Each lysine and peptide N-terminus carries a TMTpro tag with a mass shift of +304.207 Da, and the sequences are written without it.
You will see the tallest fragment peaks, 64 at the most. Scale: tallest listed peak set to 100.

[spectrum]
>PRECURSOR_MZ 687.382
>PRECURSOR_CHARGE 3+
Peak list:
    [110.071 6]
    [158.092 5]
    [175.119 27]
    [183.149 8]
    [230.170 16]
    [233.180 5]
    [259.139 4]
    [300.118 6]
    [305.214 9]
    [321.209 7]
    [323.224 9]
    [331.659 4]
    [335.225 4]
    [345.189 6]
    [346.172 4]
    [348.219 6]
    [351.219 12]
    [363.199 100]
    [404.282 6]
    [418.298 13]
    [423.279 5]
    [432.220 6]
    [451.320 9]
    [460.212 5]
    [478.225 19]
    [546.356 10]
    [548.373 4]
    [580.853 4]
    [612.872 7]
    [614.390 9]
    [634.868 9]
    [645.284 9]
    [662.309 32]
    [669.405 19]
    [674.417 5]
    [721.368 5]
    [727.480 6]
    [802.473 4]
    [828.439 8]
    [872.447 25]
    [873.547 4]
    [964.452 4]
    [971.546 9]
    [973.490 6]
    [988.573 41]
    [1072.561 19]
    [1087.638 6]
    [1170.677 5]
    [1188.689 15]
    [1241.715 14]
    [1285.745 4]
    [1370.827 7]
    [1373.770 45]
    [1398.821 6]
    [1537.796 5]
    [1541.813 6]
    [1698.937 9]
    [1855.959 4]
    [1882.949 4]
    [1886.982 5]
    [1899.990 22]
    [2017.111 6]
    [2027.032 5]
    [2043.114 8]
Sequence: IGRIEDVTPIPSDSTR, 0.99
PTMs: only the fixed ones
Formula: C82[13C]7H151N23[15N]2O30
Theoretical neutral mass: 2059.1234 Da
Bonds covered: 10 of 15
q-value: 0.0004
From protein: Small ribosomal subunit protein uS11 (Rps14, P62264)
Location: 126-141
Measured neutral mass: 2059.124 Da
Order not fixed by the main ion series: G2-E5, P11-S12, S14-T15
Annotated peaks: y3 (363.20) | b6 (988.57) | y6 (662.31) | y1 (175.12) | y8 (872.45) | y10 (1072.56) | y4 (478.23) | b8 (1188.69) | b1 (418.30) | y6-NH3 (645.28) | b6-NH3 (971.55) | intact tag (305.21) | b3-NH3 (614.39) | b9-NH3++ (634.87) | a10 (1370.83) | y9 (973.49) | b10 (1398.82) | b7 (1087.64) | b4-NH3 (727.48) | y3-H2O (345.19) | int PSD (300.12) | y1-NH3 (158.09) | y4-H2O (460.21) | b8-H2O (1170.68) | b5 (873.55) | y2-NH3 (259.14) | b9 (1285.75) | y3-NH3 (346.17) | y6++ (331.66)

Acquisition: Sample organism: Mus musculus. Sample details: strain: C57BL/6J; genotype: wild type; mixed in run: ages 6, 15, 24 and 30 months. The digest was prepared with trypsin. Source instrument: Orbitrap Fusion Lumos.